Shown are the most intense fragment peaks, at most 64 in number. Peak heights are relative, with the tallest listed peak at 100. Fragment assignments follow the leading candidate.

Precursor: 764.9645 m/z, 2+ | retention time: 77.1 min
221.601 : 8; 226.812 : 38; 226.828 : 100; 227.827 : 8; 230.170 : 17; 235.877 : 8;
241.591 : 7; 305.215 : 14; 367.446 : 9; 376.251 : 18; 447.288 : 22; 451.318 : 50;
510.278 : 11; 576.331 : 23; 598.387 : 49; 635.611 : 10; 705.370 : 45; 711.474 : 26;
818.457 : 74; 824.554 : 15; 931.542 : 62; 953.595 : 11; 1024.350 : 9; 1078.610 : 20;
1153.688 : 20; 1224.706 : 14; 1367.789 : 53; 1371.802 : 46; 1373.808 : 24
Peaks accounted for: 451.318 = y1 +K(+304.21), 598.387 = y2 +F, 711.474 = y3 +I, 824.554 = y4 +L, 953.595 = y5 +E, 376.251 = b1 +(+304.21)-A, 447.288 = b2 +A, 576.331 = b3 +E, 705.370 = b4 +E, 818.457 = b5 +L, 931.542 = b6 +I, 1078.610 = b7 +F, 305.215 = whole tag
Assignment: (+304.21)-AAEELIFK(+304.21) (confidence 0.99)
Formula: C59[13C]14H119N11[15N]4O19 | Error: -0.9 ppm | Intensity explained: 53% | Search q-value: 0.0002 | Protein's organism: Bdellovibrio bacteriovorus | Measured neutral mass: 1527.914 Da | Residues whose order the peaks leave open: none

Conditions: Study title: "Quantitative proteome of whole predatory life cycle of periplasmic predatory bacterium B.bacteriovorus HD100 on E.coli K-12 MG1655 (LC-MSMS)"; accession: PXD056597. Sampled organism(s): Bdellovibrio bacteriovorus HD100. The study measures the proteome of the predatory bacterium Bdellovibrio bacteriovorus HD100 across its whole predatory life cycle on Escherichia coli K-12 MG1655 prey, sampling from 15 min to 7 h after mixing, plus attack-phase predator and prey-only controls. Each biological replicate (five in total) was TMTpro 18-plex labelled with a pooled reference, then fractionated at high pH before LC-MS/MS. Conditions of this sample: strain: HD100 and K-12 MG1655; material: cell pellet; genotype: wild type; medium: Ca/HEPES buffer. The protease here was trypsin. MS instrument: Orbitrap Fusion Lumos.